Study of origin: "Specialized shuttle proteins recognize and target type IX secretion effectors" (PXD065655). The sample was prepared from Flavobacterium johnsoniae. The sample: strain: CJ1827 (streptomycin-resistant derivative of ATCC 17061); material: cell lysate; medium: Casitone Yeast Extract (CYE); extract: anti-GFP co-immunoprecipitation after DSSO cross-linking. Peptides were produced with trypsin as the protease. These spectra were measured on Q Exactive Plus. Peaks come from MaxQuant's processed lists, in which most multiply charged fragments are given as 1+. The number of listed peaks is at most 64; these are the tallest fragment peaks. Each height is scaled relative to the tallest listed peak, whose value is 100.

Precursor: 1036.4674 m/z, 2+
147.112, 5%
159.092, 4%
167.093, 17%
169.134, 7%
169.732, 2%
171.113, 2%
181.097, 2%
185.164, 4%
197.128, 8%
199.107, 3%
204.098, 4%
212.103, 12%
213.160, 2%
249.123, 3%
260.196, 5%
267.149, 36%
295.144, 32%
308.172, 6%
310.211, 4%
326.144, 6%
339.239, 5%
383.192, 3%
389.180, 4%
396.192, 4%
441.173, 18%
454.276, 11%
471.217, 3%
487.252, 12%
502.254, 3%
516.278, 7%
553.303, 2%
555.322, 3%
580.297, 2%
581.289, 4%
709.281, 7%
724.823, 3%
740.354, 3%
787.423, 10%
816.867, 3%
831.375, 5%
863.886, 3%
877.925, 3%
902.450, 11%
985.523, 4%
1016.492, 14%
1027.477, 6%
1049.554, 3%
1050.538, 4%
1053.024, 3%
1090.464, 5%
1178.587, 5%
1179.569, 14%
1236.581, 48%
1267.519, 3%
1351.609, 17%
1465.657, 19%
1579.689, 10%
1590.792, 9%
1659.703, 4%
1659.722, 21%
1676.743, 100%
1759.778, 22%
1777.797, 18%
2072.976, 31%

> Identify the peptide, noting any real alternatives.
FFTPNNDGYNDFWH(+57.02)IK
Conf.: highly likely, 90%
Also possible: nothing close

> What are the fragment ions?
1676.743 y13, 1236.581 y9, 267.149 a2, 295.144 b2, 1759.778 y14-H2O, 1659.722 y13-NH3, 1465.657 y11, 441.173 internal-PNND, 1777.797 y14, 1351.609 y10, 1179.569 y8, 1016.492 y7, 212.103 internal-PN, 454.276 y3, 902.450 y6, 1579.689 y12, 787.423 y5, 326.144 internal-PNN, 1027.477 prec-H2O^2, 308.172 internal-H(+57.02)I, 260.196 y2, 147.112 y1, 396.192 b3, 159.092 immonium W, 199.107 internal-TP, 724.823 y11-NH3^2, 249.123 internal-FT, 171.113 internal-TP-CO, 181.097 internal-TP-H2O